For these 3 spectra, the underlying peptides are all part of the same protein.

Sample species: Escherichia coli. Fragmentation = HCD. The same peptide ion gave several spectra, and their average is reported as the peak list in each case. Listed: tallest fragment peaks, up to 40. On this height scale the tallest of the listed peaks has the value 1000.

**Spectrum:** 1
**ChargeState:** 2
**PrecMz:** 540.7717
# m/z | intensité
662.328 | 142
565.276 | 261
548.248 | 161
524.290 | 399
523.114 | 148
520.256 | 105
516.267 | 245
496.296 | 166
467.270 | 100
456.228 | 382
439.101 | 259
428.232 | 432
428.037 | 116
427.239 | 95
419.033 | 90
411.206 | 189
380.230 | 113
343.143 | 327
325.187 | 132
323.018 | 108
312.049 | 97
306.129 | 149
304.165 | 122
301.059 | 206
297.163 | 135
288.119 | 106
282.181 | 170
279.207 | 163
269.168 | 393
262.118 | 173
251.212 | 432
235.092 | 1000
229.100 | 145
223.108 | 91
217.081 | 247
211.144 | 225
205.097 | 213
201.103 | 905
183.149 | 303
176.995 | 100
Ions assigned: 235.092 y2 +SE, 306.129 y3 +A, 516.267 y5 +PI, 304.165 b3 +VGF, 565.276 b5 +FN, 662.328 b6 +P, 217.081 y2-H2O, 288.119 y3-H2O, 548.248 b5-NH3, 282.181 PIA internal, 325.187 NPI internal
Leading candidate: VGFFNPIASE
Estimated confidence: 99%

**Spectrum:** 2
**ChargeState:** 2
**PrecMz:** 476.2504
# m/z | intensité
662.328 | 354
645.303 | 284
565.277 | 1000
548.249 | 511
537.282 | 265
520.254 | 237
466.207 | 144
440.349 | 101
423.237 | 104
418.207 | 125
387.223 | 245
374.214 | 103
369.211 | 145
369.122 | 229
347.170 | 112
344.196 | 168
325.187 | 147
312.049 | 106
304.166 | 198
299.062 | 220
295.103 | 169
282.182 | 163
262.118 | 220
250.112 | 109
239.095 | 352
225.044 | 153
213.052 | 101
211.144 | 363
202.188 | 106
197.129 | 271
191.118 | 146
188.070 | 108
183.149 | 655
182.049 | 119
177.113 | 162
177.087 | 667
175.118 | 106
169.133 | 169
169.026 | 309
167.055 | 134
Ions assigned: 177.087 y2 +AS, 387.223 y4 +PI, 304.166 b3 +VGF, 565.277 b5 +FN, 662.328 b6 +P, 369.211 y4-H2O, 548.249 b5-NH3, 645.303 b6-NH3, 537.282 a5, 282.182 PIA internal, 325.187 NPI internal, 466.207 GFFN internal
Leading candidate: VGFFNPIAS
Estimated confidence: 99%

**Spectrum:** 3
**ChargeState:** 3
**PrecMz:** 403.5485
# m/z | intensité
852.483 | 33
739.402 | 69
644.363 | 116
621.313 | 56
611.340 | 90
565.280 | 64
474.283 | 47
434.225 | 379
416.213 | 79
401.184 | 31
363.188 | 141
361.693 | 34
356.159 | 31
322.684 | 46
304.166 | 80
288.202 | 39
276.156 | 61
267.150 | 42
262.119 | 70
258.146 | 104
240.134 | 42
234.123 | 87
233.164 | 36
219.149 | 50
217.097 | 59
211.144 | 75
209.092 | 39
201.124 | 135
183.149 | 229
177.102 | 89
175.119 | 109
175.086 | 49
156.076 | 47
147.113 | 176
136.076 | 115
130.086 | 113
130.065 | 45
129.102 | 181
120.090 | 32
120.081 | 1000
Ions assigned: 147.113 y1 +K, 276.156 y2 +E, 363.188 y3 +S, 434.225 y4 +A, 644.363 y6 +PI, 322.684 y6++, 304.166 b3 +VGF, 565.280 b5 +FN, 130.086 y1-NH3, 258.146 y2-H2O, 416.213 y4-H2O, 129.102 a2, 183.149 PI-CO internal, 211.144 PI internal, 234.123 FN-CO internal, 262.119 FN internal, 120.081 immonium F
Leading candidate: VGFFNPIASEK
Estimated confidence: 99%

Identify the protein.
Small ribosomal subunit protein bS16 (rpsP, P0A7T3).

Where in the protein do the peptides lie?
VGFFNPIAS (36-44), VGFFNPIASE (36-45), VGFFNPIASEK (36-46).

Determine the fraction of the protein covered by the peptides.
11 of 82 amino acid residues (13%).